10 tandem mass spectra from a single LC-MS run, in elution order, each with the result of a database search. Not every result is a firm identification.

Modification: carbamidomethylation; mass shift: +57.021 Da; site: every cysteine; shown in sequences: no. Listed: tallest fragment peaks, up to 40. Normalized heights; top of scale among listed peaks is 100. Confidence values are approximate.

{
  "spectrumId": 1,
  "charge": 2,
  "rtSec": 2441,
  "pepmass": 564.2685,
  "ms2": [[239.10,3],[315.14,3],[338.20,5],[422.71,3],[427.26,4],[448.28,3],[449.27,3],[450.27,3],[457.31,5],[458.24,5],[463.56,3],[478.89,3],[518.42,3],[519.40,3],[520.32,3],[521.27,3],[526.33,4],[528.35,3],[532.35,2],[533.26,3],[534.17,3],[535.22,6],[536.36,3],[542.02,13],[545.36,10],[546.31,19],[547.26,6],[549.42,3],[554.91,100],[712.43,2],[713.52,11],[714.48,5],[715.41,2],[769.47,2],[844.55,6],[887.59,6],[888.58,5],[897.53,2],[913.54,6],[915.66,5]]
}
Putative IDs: {"VDSGGGEVLASH": "tentative"}
Peak annotations: 554.91 (p-H2O 2+) | 913.54 (y10) | 427.26 (y4) | 526.33 (y5) | 712.43 (y7) | 769.47 (y8)

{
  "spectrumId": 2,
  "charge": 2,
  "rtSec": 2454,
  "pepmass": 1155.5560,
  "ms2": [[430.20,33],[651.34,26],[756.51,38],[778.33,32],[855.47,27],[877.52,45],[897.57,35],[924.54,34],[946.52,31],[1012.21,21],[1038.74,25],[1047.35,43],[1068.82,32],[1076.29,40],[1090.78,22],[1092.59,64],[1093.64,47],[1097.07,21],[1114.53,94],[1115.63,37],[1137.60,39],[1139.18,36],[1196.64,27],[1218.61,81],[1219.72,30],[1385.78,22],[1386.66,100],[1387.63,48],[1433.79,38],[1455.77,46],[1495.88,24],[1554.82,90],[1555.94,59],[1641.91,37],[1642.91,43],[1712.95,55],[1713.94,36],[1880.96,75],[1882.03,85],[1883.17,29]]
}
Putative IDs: {"AAQQGAAAGEAAAQPAPAPTQPDAK with a sodium ion in place of a proton (+21.982 Da); the site is not settled": "tentative"}
Peak annotations: 1386.66 (b16) | 1554.82 (b18) | 1882.03 (b21 iso1) | 1218.61 (b14) | 1880.96 (b21) | 1092.59 (y11) | 1555.94 (b18 iso1) | 1712.95 (y18) | 1387.63 (b16 iso1) | 1093.64 (y11 iso1) | 877.52 (b10) | 1642.91 (y17 iso1) | 1433.79 (y15) | 756.51 (y7) | 1641.91 (y17) | 1713.94 (y18 iso1) | 924.54 (y9) | 430.20 (y4) | 1219.72 (b14 iso1) | 651.34 (b8-H2O)

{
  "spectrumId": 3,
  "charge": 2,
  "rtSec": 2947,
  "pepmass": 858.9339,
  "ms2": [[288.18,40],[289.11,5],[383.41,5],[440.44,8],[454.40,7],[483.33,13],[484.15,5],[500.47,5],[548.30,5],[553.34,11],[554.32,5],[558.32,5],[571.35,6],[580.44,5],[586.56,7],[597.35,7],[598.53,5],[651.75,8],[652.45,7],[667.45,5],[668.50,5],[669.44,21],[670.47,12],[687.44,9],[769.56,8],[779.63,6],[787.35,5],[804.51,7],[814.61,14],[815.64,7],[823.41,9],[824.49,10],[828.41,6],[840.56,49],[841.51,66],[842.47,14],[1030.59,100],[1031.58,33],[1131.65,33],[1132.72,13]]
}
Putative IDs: {"VTGTNLTPEGQACIQK": "good"}
Formula: C71H121N21O26S
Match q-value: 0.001
Protein: Lipoprotein (MXAN_4900, Q1D2R6)
Peak annotations: 1030.59 (y9) | 1031.58 (y9 iso1) | 1131.65 (y10) | 669.44 (b7-H2O) | 1132.72 (y10 iso1) | 687.44 (b7) | 804.51 (y7) | 548.30 (y4) | 558.32 (a6)

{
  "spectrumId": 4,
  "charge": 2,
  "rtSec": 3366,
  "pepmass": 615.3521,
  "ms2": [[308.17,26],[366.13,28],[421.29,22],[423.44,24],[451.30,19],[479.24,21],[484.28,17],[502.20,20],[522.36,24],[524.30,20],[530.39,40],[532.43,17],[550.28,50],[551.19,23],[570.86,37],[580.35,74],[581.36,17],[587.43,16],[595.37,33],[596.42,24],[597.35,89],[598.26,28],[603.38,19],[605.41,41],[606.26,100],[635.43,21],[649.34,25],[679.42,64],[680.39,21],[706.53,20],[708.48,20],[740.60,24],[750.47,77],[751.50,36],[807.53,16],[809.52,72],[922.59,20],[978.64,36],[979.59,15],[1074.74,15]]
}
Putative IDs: {"LGHITLATPVAH": "firm"}
Formula: C56H92N16O15
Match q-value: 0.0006
Protein: DNA-directed RNA polymerase subunit beta' (rpoC, Q1D7U2)
Peak annotations: 606.26 (p-H2O 2+) | 809.52 (y8) | 530.39 (y10 2+) | 595.37 (y6) | 308.17 (b3) | 522.36 (b5) | 421.29 (b4) | 635.43 (b6) | 706.53 (b7) | 524.30 (y5) | 922.59 (y9) | 708.48 (y7) | 807.53 (b8) | 1074.74 (b11)

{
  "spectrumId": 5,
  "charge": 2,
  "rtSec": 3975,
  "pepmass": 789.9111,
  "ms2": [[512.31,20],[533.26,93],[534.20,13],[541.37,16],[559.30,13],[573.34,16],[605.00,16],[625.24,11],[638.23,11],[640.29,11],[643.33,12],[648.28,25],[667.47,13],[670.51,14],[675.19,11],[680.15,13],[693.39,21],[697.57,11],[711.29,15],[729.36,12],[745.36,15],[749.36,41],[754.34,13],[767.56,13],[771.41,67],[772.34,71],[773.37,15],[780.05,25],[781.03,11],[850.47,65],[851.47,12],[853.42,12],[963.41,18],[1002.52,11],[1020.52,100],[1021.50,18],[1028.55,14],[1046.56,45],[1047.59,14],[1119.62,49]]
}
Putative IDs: {"LSSTAVGLTTDPGFGR": "good"}
Formula: C68H111N19O24
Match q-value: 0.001
Protein: Efflux transporter, HAE1 family, outer membrane efflux protein (MXAN_5030, Q1D2D8)
Peak annotations: 1020.52 (y10) | 533.26 (y5) | 850.47 (y8) | 1119.62 (y11) | 1046.56 (b11) | 749.36 (y7) | 648.28 (y6) | 1021.50 (y10 iso1) | 963.41 (y9) | 541.37 (b6-H2O) | 1047.59 (b11 iso1) | 1028.55 (b11-H2O) | 559.30 (b6) | 534.20 (y5 iso1) | 851.47 (y8 iso1) | 729.36 (b8) | 1002.52 (y10-H2O)

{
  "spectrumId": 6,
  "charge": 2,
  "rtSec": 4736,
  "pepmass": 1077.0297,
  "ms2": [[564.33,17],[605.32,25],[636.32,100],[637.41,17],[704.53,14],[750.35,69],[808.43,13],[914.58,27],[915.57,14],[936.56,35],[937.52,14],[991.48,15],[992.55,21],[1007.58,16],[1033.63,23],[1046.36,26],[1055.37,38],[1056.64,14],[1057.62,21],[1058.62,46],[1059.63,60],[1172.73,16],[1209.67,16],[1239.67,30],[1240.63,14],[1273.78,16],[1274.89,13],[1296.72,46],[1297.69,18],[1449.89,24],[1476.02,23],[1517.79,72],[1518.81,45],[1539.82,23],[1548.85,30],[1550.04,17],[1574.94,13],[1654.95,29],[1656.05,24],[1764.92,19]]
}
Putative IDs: {"GLNTLDGWSTTAPIVSENGAK with a sodium ion in place of a proton (+21.982 Da) (unlocalised)": "tentative"}
Peak annotations: 636.32 (b6) | 1517.79 (y15) | 1518.81 (y15 iso1) | 1548.85 (b15) | 1239.67 (b12) | 1654.95 (y16) | 914.58 (y9) | 605.32 (y6) | 1449.89 (b14) | 1656.05 (y16 iso1) | 1764.92 (b17) | 637.41 (b6 iso1) | 1550.04 (b15 iso1) | 915.57 (y9 iso1) | 704.53 (y7) | 1240.63 (b12 iso1)

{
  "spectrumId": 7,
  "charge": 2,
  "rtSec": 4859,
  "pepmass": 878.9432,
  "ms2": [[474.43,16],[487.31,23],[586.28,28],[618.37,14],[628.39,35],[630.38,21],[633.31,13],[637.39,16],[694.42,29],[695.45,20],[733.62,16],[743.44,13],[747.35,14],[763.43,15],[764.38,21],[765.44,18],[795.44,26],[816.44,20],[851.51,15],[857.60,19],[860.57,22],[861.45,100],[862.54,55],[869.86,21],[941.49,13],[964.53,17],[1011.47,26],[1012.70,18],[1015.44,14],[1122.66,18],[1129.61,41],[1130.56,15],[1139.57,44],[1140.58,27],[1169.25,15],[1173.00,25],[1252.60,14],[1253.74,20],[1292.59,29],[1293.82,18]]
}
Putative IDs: {"LLDYLQDTTGYEGIR": "firm"}
Formula: C78H121N19O27
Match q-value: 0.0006
Protein: Glutamine-dependent NAD(+) synthetase (nadE, Q1CXA5)
Peak annotations: 861.45 (b7) | 862.54 (b7 iso1) | 1139.57 (y10) | 694.42 (y6) | 1140.58 (y10 iso1) | 795.44 (y7) | 1011.47 (y9) | 487.31 (b4-H2O) | 869.86 (p-H2O 2+) | 637.39 (y5) | 474.43 (y4) | 618.37 (b5) | 1252.60 (y11)

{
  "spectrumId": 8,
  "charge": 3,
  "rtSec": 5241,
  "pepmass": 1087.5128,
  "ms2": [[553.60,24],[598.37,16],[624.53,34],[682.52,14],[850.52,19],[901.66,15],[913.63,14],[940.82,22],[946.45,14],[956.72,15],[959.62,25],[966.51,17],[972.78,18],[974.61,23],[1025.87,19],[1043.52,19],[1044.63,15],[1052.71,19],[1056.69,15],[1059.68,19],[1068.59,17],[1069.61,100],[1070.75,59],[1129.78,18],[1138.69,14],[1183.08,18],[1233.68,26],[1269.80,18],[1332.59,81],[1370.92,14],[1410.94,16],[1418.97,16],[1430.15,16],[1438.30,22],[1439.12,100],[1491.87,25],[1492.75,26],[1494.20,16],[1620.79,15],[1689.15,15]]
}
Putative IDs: {"AGQEPDPTTGAIMTPVYLTSTYVQDGPGEHK": "good"}
Formula: C142H218N36O50S
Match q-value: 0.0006
Protein: Cys/Met metabolism PLP-dependent enzyme (MXAN_2035, Q1DAQ9)
Peak annotations: 1332.59 (y25 2+) | 624.53 (y6) | 959.62 (y27 3+) | 1438.30 (y27 2+) | 1025.87 (b11) | 850.52 (y8-NH3 or y24-H2O 3+) | 972.78 (b19 2+) | 1129.78 (y10) | 1183.08 (y22 2+) | 1269.80 (b13) | 966.51 (y9) | 1418.97 (y13) | 598.37 (b6) | 1370.92 (b14) | 1138.69 (b12) | 946.45 (y17 2+)

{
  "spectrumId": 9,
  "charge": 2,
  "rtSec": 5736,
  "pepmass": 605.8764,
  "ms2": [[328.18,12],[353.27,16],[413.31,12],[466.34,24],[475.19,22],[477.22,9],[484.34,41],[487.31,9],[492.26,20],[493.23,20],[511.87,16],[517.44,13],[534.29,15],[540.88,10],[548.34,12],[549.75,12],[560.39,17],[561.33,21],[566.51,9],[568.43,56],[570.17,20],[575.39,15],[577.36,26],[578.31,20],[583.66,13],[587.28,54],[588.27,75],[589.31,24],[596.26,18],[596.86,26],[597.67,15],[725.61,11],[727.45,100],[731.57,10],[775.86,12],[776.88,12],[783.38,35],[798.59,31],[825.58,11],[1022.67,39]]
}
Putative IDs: {"ISVLAPIGSALIG": "good"}
Formula: C56H99N13O16
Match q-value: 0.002
Protein: Regulator of nucleoside diphosphate kinase (rnk, Q1D5H4)
Peak annotations: 727.45 (y8) | 484.34 (b5) | 1022.67 (b11) | 798.59 (y9) | 596.86 (p-H2O 2+) | 466.34 (b5-H2O) | 517.44 (y6) | 413.31 (b4)

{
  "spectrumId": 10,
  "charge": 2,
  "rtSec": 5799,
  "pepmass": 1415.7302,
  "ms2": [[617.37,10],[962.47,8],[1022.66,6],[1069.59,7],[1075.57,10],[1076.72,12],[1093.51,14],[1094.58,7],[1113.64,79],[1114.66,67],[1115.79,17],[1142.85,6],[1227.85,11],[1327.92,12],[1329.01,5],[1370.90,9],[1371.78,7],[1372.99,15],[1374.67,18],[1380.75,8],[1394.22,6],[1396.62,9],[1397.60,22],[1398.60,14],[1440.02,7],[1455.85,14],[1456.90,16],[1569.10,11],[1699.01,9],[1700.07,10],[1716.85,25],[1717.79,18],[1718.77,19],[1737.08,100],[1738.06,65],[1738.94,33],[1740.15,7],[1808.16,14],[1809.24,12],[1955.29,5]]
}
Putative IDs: {"DMVLDGEDFAPAIQTLPGTAAVVNAVSK selected as M+1": "good"}
Formula: C124H201N31O42S
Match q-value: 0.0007
Protein: Phosphate-binding protein (pstS, Q1D323)
Peak annotations: 1737.08 (y18) | 1113.64 (y12) | 1114.66 (y12 iso1) | 1738.06 (y18 iso1) | 1716.85 (b16) | 1717.79 (b16 iso1) | 1374.67 (b13) | 1456.90 (y15 iso1) | 1455.85 (y15) | 1093.51 (b10) | 1808.16 (y19) | 1327.92 (y14) | 1809.24 (y19 iso1) | 1569.10 (y16) | 1075.57 (b10-H2O) | 617.37 (y6) | 1094.58 (b10 iso1) | 1022.66 (b9) | 1955.29 (y20) | 1329.01 (y14 iso1)

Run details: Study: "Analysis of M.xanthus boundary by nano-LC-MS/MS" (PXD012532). Taxonomy: Myxococcus xanthus DK 1622. Colony cells at interaction zone scraped from CTT agar, sonicated in PBS, reduced/alkylated, filter desalted, trypsin in-solution digest, ZipTip C18; nano-LC C18 (Reprosil) 120 min gradient, LTQ Orbitrap Velos Pro, DDA top10 CID. The sample: strain: DK1622; material: colony cells from interaction zone; medium: CTT agar (1.5%); pairing: wild type with wild type (non-boundary); genotype: wild type. Protein cleavage by trypsin. Recorded with CID fragmentation (instrument: LTQ Orbitrap Velos). Fragments were measured at unit resolution, so match them within 0.5 m/z.